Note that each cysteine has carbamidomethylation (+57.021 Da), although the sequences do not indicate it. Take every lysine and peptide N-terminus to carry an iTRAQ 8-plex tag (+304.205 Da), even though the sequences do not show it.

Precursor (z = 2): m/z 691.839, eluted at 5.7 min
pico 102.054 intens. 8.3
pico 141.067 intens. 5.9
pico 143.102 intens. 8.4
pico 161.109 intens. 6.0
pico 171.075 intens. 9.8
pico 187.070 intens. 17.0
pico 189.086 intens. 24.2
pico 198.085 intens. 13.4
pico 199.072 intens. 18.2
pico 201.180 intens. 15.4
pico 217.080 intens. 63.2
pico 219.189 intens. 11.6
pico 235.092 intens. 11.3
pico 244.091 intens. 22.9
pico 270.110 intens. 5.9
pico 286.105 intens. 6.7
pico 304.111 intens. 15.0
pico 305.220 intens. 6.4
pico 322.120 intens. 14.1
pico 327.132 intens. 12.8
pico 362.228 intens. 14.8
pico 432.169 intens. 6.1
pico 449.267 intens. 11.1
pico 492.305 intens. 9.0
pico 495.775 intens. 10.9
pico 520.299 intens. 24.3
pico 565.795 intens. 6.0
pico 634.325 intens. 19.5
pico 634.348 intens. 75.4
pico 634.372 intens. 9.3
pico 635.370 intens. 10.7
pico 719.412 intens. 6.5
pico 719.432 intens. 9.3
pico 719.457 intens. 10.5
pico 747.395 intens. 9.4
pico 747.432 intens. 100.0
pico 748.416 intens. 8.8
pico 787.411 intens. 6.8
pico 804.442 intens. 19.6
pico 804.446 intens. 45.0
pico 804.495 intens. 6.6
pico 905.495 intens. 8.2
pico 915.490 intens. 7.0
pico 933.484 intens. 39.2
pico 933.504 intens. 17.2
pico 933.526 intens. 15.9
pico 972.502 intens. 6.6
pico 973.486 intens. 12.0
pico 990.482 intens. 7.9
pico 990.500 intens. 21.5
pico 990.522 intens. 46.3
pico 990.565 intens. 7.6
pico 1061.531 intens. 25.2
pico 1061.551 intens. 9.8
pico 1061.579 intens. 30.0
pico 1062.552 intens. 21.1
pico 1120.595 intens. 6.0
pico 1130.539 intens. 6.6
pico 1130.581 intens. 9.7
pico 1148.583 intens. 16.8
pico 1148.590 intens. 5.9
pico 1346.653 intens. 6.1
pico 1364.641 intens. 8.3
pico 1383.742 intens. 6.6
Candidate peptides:
1) GSANLGEGASES [99%]
Modified residues: only the fixed ones
Chemical formula: C48[13C]7H91N16[15N]O24
Monoisotopic mass: 1381.6628 Da
Specificity: one end was not made by the enzyme
Interpreted peaks:
imm E	102.05
internal-GE	187.07
y2-H2O	217.08
y2	235.09
internal-GEG	244.09
y3-H2O	304.11
y3	322.12
b1	362.23
y5-H2O	432.17
b2	449.27
a3	492.31
b3	520.30
b4	634.35
a5	719.43
b5	747.43
b6-NH3	787.41
b6	804.45
a7	905.50
b7-H2O	915.49
b7	933.50
b8-H2O	972.50
b8-NH3	973.49
b8	990.52
b9	1061.55
a10	1120.60
b10-H2O	1130.58
b10	1148.58

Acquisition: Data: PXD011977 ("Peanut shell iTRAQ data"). The sample was taken from Arachis hypogaea. Sample details: run type: fraction series; material: shell; extract: high-pH reversed-phase peptide fraction; itraq channels: mixed treatment conditions. Digestion: trypsin. Data were collected on TripleTOF 5600.